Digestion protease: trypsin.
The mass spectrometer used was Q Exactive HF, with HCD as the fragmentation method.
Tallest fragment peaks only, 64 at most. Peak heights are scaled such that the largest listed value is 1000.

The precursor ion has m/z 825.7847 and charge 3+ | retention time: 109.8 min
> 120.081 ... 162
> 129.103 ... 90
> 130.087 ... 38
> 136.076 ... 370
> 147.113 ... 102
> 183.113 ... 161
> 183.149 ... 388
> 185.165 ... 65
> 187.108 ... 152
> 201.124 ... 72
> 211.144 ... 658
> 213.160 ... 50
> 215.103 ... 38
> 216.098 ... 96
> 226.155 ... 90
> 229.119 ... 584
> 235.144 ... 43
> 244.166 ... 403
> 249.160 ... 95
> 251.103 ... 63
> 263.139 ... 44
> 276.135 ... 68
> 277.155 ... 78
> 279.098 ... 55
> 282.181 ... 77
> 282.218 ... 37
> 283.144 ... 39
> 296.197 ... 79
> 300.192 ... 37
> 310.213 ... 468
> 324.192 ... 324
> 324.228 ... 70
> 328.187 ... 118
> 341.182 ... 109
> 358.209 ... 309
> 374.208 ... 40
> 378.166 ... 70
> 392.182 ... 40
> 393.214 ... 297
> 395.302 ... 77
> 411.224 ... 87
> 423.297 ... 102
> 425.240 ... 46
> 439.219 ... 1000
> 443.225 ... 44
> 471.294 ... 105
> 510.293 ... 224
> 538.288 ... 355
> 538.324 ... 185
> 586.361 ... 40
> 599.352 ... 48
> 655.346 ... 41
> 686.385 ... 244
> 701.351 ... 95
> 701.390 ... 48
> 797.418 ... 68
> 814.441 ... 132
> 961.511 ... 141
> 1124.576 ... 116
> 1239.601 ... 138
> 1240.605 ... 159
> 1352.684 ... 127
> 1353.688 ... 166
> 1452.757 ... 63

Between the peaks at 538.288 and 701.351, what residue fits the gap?
Delta = 163.063; match: tyrosine (Y) (residue mass 163.063).

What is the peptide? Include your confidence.
(pyro)-QVLDVYLPLVIDYFQSQINPK (0.90)

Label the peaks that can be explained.
120.08 = F immonium; 129.10 = y1-18; 130.09 = y1-17; 136.08 = Y immonium; 147.11 = y1; 183.11 = a2; 183.15 = internal LP-28; 185.17 = internal VL-28; 187.11 = internal DV-28; 201.12 = internal LD-28; 211.14 = internal LP; 213.16 = internal VL; 215.10 = internal DV; 216.10 = internal QS; 226.16 = y2-18; 229.12 = internal LD; 235.14 = internal VY-28; 244.17 = y2; 249.16 = internal YL-28; 251.10 = internal DY-28; 263.14 = internal VY; 276.14 = internal FQ; 277.16 = internal YL; 279.10 = internal DY; 296.20 = a3; 310.21 = internal PLV; 324.19 = b3; 324.23 = internal LPL; 328.19 = internal VLD; 341.18 = y3-17; 358.21 = y3; 374.21 = internal YLP; 378.17 = internal DVY; 392.18 = internal IDY; 411.22 = a4; 423.30 = internal LPLV; 439.22 = b4; 443.23 = internal SQIN; 471.29 = y4; 510.29 = a5; 538.29 = b5; 538.32 = internal PLVID; 599.35 = y5; 686.39 = y6; 701.35 = b6; 701.39 = internal PLVIDY; 814.44 = b7; 961.51 = y8; 1124.58 = y9; 1239.60 = y10; 1240.61 = y10 isotope; 1352.68 = y11; 1353.69 = y11 isotope

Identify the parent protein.
Pulmonary surfactant-associated protein B (Sftpb, P50405), residues 113 to 133.

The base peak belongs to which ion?
Ion: b4. m/z: 439.219. Corresponds to the first 4 residues (QVLD), charge 1+.

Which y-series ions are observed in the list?
y1, y2, y3, y4, y5, y6, y8, y9, y10 and y11.

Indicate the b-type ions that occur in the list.
b3, b4, b5, b6 and b7.